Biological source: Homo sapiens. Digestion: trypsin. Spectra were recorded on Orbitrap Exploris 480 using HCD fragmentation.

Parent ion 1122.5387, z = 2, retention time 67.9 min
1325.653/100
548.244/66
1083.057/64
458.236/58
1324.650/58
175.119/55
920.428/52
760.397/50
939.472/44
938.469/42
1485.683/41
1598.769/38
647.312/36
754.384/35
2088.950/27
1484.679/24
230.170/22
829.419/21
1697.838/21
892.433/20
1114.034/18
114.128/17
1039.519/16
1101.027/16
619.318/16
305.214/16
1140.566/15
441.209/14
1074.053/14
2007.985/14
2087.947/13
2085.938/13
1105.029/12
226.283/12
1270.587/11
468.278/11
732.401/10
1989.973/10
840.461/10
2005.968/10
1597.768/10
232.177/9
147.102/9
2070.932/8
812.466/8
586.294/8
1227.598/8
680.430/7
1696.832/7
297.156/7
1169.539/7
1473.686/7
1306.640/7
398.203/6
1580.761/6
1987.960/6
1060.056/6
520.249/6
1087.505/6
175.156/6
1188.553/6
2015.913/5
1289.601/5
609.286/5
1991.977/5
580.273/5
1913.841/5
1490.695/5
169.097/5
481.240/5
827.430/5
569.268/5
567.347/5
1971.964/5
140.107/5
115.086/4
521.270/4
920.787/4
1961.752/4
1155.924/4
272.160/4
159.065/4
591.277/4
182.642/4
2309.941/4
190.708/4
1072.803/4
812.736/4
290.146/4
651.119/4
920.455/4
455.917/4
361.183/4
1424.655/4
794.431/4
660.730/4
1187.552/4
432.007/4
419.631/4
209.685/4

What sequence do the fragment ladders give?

Precursor: m/z 1122.5387; charge: 2+; neutral mass: 2243.063 Da.

Reading from the C-terminal end, the y series starts at water plus a proton (19.018):
y1 175.119: +156.101 = R
y2 290.146: +115.027 = D
y3 361.183: +71.037 = A
y4 458.236: +97.053 = P
y5 586.294: +128.058 = Q
y7 754.384: +168.090 = a gap that may be A + P (this step gives no order)
y9 938.469: +184.085 = a gap that may be P + S (this step gives no order)
y10 1039.519: +101.050 = T
y11 1140.566: +101.047 = T
y12 1227.598: +87.032 = S
y13 1324.650: +97.052 = P
y14 1484.679: +160.029 = C(+57.02)
y15 1597.768: +113.089 = L/I
y16 1696.832: +99.064 = V
Subtract the last y ion from the whole peptide (MH+): 547.24 = Y(+79.97) with the terminal +304.21

b series from the N-terminal end, starting value H+ (1.007):
b1 548.244: +547.237 = Y(+79.97) with the terminal +304.21
b2 647.312: +99.068 = V
b3 760.397: +113.085 = L/I
b4 920.428: +160.031 = C(+57.02)
b? 1490.695: +570.267 = a gap of unknown composition

Together the steps give (+304.21)-Y(+79.97)VLC(+57.02)PSTT<184.085><168.090>QPADR, with each open stretch written as its mass. Leu and Ile weigh the same, so both are written L.

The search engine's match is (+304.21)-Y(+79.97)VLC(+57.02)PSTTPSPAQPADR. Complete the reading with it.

184.085 = PS (calculated 184.085)
168.090 = PA (calculated 168.090)
Peptide mass: 2243.062 Da (calculated).

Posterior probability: 0.99
Fragment assignments:
* 175.119 = y1
* 290.146 = y2
* 361.183 = y3
* 458.236 = y4
* 586.294 = y5
* 754.384 = y7
* 938.469 = y9
* 1039.519 = y10
* 1140.566 = y11
* 1227.598 = y12
* 1324.650 = y13
* 1484.679 = y14
* 1597.768 = y15
* 1696.832 = y16
* 548.244 = b1
* 647.312 = b2
* 760.397 = b3
* 920.428 = b4
* 1490.695 = b10
* 441.209 = y4-NH3
* 569.268 = y5-NH3
* 920.455 = y9-H2O
* 1306.640 = y13-H2O
* 1187.552 = b7-H2O
* 520.249 = a1
* 619.318 = a2
* 732.401 = a3
* 892.433 = a4
* 1114.034 = precursor-NH3 2+
* 169.097 = int PA
* 297.156 = int PAQ
* 481.240 = int PSPAQ
* 580.273 = int PAQPAD
* 305.214 = intact tag
* 939.472 = y9 M+1
* 1188.553 = b7-H2O M+1
* 1485.683 = y14 M+1